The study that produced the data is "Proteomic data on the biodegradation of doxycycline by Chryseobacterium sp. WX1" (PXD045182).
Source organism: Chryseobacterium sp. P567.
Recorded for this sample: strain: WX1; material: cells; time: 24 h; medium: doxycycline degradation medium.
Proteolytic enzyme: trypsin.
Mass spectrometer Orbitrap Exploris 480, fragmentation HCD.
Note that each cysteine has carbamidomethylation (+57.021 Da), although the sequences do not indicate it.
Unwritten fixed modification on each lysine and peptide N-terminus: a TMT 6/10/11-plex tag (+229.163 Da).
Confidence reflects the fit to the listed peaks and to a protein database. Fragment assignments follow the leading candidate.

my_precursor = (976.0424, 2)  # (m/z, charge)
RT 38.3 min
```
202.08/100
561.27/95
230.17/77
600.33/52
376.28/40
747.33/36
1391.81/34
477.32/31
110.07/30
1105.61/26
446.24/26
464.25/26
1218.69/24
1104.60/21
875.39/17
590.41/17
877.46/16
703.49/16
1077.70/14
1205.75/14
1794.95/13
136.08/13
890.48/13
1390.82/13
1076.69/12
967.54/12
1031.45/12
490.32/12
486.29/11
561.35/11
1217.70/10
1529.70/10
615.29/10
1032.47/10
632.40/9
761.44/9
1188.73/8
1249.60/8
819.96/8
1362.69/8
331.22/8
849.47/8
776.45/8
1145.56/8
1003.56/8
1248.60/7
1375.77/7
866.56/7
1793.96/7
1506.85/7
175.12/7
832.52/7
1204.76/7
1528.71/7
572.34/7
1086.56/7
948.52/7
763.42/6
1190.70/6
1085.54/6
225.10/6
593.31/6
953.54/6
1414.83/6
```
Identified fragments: y1 at 376.28 | y2 at 477.32 | y3 at 590.41 | y4 at 703.49 | y5 at 866.56 | y6^2 at 490.32 | y7 at 1076.69 | y8 at 1204.76 | y10 at 1390.82 | b1 at 331.22 | b2 at 446.24 | b3 at 561.27 | b5 at 747.33 | b6 at 875.39 | b8 at 1085.54 | b9 at 1248.60 | b4-NH3 at 615.29 | p-NH3^2 at 967.54 | Imm-Y at 136.08 | intact tag at 230.17 | y7+i at 1077.70 | b9+i at 1249.60
Possible identities: {"TDN[+0.9840]ADQPLYLITK": 0.99}
Modified residues: deamidation on N3
Calculated mass: 1950.0716 Da
Precursor error: -0.7 ppm
Matched intensity: 44%
Backbone bonds with an ion: 11 of 12
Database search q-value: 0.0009
Residues the ladder does not order: A4-D5